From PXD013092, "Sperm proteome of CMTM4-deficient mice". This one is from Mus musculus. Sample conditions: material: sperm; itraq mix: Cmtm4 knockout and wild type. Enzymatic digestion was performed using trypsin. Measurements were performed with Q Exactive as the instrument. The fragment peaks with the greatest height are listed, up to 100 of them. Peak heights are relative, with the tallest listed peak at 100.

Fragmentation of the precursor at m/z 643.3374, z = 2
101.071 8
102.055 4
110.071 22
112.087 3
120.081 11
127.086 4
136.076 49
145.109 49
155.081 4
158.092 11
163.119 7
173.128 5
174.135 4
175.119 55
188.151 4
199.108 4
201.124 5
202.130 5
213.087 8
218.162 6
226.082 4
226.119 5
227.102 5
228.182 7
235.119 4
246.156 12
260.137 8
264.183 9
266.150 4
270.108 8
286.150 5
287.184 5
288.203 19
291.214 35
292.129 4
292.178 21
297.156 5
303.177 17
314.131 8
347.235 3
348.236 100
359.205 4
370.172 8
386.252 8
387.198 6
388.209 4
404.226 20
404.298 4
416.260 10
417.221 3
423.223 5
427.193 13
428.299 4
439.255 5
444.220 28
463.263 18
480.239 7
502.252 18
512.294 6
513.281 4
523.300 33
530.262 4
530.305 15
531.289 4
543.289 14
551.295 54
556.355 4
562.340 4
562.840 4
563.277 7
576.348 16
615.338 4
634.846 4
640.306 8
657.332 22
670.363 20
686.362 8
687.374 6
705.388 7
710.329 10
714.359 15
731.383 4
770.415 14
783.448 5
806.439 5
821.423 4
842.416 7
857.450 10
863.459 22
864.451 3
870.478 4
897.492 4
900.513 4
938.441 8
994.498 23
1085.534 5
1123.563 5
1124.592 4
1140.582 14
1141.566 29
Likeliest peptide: [iTRAQ4plex]-FMGTELN[Deamidated]GK[iTRAQ4plex]
Assignment confidence: almost certain, 99%
Modifications: an iTRAQ 4-plex tag on the N-terminus, deamidation on N7 and an iTRAQ 4-plex tag on K9
Calculated mass: 1284.6628 Da
Precursor mass error: -2.0 ppm
Bond coverage: 8 of 8
Peak annotations: 102.055 is imm E, 120.081 is imm F, 145.109 is tag ion, 264.183 is a1, 291.214 is y1, 292.178 is b1, 348.236 is y2, 463.263 is y3, 480.239 is b3, 563.277 is b4-H2O, 576.348 is y4, 687.374 is y5-H2O, 705.388 is y5, 710.329 is b5, 806.439 is y6, 863.459 is y7, 938.441 is b7, 994.498 is y8